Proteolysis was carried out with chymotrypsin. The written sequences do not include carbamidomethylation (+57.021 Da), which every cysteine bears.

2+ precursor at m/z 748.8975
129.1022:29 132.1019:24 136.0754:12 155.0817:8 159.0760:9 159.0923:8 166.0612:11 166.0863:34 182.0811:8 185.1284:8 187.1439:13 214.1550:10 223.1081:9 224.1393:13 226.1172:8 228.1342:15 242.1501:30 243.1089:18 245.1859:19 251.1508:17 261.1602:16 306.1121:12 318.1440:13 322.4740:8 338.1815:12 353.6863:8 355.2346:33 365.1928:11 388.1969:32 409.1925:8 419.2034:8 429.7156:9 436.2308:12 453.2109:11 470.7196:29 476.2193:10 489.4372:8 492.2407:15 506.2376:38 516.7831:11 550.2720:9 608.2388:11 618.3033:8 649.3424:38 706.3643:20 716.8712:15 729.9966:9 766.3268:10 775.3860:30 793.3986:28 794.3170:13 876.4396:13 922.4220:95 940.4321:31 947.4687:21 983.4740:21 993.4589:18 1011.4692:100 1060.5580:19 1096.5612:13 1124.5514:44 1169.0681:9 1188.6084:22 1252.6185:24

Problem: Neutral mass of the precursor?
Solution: Computed: 1495.780 Da. Method: (m/z − 1.00728) × 2.

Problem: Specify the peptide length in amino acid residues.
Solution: Peptide length = 16 residues.

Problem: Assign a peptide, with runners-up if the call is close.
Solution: IHGGAGGVGSM[+15.9949]AIQLL (confidence 0.99)

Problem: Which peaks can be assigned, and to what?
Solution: y1 = 132.1019 | y2 = 245.1859 | b2 = 251.1508 | b4 = 365.1928 | b5 = 436.2308 | b7 = 550.2720 | b8 = 649.3424 | b9 = 706.3643 | b9++ = 353.6863 | b10 = 793.3986 | b11 = 940.4321 | b11++ = 470.7196 | b12 = 1011.4692 | b12++ = 506.2376 | b13 = 1124.5514 | b14 = 1252.6185 | y3-H2O = 355.2346 | b10-H2O = 775.3860 | b10-H2O++ = 388.1969 | b11-CH4SO = 876.4396 | b11-H2O = 922.4220 | b12-CH4SO = 947.4687 | b12-H2O = 993.4589 | b13-CH4SO = 1060.5580 | b14-CH4SO = 1188.6084 | a12 = 983.4740 | a13 = 1096.5612 | internal AI = 185.1284 | internal IQ-CO = 214.1550 | internal IQ = 242.1501 | internal GGAG = 243.1089 | internal SM[+15.9949]A = 306.1121

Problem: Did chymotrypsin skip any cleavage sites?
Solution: Number missed: 1, directly after L15.

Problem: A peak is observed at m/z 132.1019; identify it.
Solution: That peak, m/z 132.1019, is y1: the last residue (L), charge 1+.

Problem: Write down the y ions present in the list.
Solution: y1 and y2.